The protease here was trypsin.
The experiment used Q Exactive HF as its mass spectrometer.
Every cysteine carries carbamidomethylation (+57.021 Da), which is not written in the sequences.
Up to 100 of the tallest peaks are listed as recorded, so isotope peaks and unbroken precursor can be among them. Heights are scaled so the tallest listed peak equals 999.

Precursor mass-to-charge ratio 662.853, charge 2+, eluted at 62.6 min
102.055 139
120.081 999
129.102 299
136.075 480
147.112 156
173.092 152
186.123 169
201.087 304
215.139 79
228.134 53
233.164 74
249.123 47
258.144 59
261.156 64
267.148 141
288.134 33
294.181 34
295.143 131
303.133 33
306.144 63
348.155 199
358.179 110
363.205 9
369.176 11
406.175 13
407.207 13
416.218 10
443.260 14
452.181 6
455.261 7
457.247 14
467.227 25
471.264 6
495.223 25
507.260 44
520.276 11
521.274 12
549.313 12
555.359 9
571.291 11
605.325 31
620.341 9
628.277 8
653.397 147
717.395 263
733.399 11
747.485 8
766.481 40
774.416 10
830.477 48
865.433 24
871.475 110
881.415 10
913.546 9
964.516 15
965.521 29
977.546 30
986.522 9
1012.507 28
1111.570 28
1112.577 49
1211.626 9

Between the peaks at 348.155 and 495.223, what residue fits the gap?
The residue mass of phenylalanine (F) is 147.068, which matches the gap of 147.068.

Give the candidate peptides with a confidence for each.
AEFFIPLM(+15.99)VNK (99%)

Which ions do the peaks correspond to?
120.081  imm(F)
201.087  b2
129.102  y1-18
717.395  y6
348.155  b3
147.112  y1
173.092  a2
653.397  y6-64
267.148  internal FF-28
102.055  imm(E)
295.143  internal FF
358.179  internal PLM(+15.99)
261.156  y2
830.477  y7
507.260  y4
766.481  y7-64
977.546  y8
495.223  b4
467.227  a4
457.247  internal PLM(+15.99)V
443.260  y4-64
571.291  internal PLM(+15.99)VN
913.546  y8-64
620.341  y5
471.264  internal IPLM(+15.99)

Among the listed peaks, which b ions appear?
b2, b3 and b4.

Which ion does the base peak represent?
The peak at m/z 120.081 is imm(F): the immonium ion of phenylalanine.

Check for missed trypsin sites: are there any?
The peptide contains none.